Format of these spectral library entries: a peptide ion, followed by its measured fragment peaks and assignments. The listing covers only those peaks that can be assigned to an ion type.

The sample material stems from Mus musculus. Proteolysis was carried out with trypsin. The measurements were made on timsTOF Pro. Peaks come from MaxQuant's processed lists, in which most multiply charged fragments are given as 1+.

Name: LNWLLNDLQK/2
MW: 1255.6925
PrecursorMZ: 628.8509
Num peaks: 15
300.1653 6 y5-H2O^2
343.1602 21 int LND
388.2485 10 y3
397.1860 9 b3-NH3
414.2079 5 b3
486.2436 8 y4-NH3
503.2774 9 y4
510.2644 13 b4-NH3
527.2921 6 b4
600.2976 10 y5-NH3
617.3194 11 y5
730.4056 100 y6
843.4918 78 y7
1029.5863 16 y8
1143.6101 7 y9
Match confidence: secure, 99%